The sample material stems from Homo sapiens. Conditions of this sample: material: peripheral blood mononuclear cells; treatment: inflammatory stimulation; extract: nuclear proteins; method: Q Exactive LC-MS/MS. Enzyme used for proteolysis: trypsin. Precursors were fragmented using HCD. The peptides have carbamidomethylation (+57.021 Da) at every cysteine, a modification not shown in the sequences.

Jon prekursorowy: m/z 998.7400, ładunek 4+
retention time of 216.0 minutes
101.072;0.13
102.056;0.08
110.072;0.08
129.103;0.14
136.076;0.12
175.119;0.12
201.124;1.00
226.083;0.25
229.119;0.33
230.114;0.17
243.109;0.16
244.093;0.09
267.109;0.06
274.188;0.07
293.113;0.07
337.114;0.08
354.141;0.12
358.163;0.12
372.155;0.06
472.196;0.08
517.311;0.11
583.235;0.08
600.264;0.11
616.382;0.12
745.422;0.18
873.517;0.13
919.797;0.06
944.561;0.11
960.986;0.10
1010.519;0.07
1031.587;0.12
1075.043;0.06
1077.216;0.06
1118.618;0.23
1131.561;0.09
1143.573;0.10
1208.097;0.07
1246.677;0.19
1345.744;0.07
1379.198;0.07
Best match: DIENQYETQITQIEHEVSSSGQEVQSSAKEVTQLR isolated at M+1
ID confidence: 0.90
Other contenders: none found
Mods: none | Molecular formula: C166H268N48O66 | Species: Homo sapiens | Measured neutral mass: 3990.931 Da (M+1 peak)
Peaks accounted for:
  101.072 imm. Q
  102.056 imm. E
  110.072 imm. H
  136.076 imm. Y
  175.119 y1
  201.124 a2
  226.083 internal-EN-H2O
  229.119 b2
  230.114 internal-TQ
  243.109 internal-NQ
  244.093 internal-EN
  267.109 internal-EH
  293.113 internal-YE
  354.141 internal-ENQ-H2O
  358.163 b3
  372.155 internal-ENQ
  517.311 y4
  583.235 b5-NH3
  600.264 b5
  616.382 y5
  745.422 y6
  873.517 y7
  919.797 y25+++
  944.561 y8
  960.986 y18++
  1010.519 y19++
  1031.587 y9
  1075.043 y20++
  1118.618 y10
  1143.573 y21++
  1208.097 y22++
  1246.677 y11
  1345.744 y12
  1379.198 y25++